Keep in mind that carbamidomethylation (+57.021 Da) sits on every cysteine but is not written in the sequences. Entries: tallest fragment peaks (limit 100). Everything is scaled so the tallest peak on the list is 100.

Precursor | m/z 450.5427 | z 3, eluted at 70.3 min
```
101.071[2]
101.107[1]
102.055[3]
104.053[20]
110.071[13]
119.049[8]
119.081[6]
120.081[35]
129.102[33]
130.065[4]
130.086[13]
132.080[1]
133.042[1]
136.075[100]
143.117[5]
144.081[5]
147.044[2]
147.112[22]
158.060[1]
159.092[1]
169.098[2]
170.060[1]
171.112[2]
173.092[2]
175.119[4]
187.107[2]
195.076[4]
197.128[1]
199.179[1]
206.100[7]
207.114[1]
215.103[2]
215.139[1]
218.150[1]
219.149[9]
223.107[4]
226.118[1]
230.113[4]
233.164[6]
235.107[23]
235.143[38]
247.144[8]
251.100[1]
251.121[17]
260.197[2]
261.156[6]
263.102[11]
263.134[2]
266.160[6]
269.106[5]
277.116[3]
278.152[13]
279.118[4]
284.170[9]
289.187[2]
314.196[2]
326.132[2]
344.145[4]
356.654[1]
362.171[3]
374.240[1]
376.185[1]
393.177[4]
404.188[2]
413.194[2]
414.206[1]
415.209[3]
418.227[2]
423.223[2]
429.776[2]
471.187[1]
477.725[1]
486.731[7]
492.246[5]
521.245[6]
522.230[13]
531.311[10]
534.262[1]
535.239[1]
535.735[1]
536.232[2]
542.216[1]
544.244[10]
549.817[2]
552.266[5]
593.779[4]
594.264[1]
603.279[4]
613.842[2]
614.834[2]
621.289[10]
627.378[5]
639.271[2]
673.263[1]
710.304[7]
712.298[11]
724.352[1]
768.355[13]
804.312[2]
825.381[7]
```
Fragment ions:
y1: 147.11
y2: 284.17
y3: 415.21
y4: 552.27
y5: 712.30
y5^2: 356.65
y6: 825.38
y6^2: 413.19
y7^2: 486.73
y8^2: 544.24
y9^2: 593.78
b2: 263.13
y1-H2O: 129.10
y1-NH3: 130.09
y2-H2O: 266.16
y4-H2O: 534.26
y4-NH3: 535.24
y8-NH3^2: 535.74
a2: 235.14
VD-CO internal: 187.11
VD internal: 215.10
FL-CO internal: 233.16
DF-CO internal: 235.11
FL internal: 261.16
DF internal: 263.10
HM internal: 269.11
VDF internal: 362.17
DFL internal: 376.19
LCHM internal: 542.22
imm. K: 101.11
imm. M: 104.05
imm. H: 110.07
imm. F: 120.08
imm. C(cam): 133.04
imm. Y: 136.08
y8-NH3^2 13C: 536.23
Leading candidate: YVDFLCHMHK, probability 99%
Mods: only the fixed ones
Monoisotopic mass: 1348.6056 Da
Mass error: +0.5 ppm
Explained intensity: 62%
Backbone bonds with an ion: 9 of 9
Protein match: Protein transport protein Sec24C (SEC24C, P53992)
Protein positions: 1078-1087
Taxon: Homo sapiens
Precursor neutral mass: 1348.606 Da
Stretches of unproven order: none

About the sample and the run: This one is from Homo sapiens. The sample: strain: K562; treatment: none (nuclear proteome); extract: nuclear extract, FASP digest; method: label-free, SAX fractionation; fraction: SAX pH 6. Fragmentation | HCD.